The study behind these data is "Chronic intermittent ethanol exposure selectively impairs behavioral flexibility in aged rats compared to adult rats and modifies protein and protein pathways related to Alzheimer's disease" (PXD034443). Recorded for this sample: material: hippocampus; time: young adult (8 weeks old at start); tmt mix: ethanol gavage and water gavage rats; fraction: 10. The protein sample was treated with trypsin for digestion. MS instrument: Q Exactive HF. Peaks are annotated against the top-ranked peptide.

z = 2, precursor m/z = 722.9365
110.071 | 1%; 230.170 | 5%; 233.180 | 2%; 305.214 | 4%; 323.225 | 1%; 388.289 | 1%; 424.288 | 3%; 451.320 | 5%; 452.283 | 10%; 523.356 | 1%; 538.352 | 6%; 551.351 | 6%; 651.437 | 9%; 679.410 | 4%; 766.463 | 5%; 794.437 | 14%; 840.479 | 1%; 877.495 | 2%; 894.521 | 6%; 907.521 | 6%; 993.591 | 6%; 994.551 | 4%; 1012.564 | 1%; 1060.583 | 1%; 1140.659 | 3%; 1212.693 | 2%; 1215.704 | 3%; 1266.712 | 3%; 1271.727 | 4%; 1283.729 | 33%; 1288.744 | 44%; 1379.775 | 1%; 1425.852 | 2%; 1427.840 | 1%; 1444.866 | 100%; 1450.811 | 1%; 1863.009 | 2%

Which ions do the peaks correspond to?
y1 +K[TMTpro] 451.320
y2 +S 538.352
y3 +L 651.437
y4 +D 766.463
y5 +Q 894.521
y6 +V 993.591
b1 +[TMTpro]-F 452.283
b2 +V 551.351
b3 +Q 679.410
b4 +D 794.437
b5 +L 907.521
b6 +S 994.551
y5-NH3 877.495
a1 424.288
a2 523.356
p 1444.866
intact tag 305.214

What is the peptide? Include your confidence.
1) [TMTpro]-FVQDLSK[TMTpro]	near certain

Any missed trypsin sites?
No site was missed.

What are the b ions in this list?
b1, b2, b3, b4, b5 and b6.

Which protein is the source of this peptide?
UTP--glucose-1-phosphate uridylyltransferase (Ugp2, A0A9K3Y8H8), residues 4 to 10.

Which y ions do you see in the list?
y1, y2, y3, y4, y5 and y6.